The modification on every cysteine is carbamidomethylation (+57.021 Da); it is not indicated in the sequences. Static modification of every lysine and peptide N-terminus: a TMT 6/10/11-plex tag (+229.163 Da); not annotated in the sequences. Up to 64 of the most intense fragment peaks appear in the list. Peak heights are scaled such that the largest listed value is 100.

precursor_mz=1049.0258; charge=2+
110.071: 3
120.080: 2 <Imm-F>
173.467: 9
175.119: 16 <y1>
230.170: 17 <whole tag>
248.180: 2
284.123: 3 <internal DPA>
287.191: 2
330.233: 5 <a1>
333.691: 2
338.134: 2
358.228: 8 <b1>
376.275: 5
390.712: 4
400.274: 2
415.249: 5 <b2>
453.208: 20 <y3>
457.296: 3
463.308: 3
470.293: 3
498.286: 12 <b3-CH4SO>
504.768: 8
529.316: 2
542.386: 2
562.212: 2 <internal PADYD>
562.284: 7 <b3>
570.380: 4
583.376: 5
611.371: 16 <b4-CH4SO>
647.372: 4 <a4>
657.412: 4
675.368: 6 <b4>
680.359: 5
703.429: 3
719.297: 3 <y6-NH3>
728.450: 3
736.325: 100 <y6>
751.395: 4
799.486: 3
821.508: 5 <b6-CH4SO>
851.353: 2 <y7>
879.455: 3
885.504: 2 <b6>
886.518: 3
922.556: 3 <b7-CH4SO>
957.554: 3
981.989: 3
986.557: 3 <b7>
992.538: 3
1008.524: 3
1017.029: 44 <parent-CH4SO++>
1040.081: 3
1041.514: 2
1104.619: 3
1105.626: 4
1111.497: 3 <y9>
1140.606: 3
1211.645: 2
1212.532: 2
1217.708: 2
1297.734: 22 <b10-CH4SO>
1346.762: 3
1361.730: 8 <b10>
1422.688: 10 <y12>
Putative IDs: {"QGM(+15.99)LPLTFIDPADYDR": 0.99}
Modified residues: oxidation on M3; Formula: C91[13C]4H146N21[15N]O29S; Precursor mass error: -3.9 ppm; Intensity explained: 72%; Organism: Chaetomium thermophilum; Observed mass: 2096.037 Da

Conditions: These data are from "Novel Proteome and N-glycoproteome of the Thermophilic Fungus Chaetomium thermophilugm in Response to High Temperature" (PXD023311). Biological source: Thermochaetoides thermophila. Sample conditions: strain: CGMCC 3.17990; material: mycelium; medium: CCM medium; time: 3 days growth; temperature: 30, 50 and 55 °C mixed in one TMT set; fraction: 16. Protein cleavage by trypsin. The fragmentation method was HCD, and the measurements were made on Q Exactive Plus.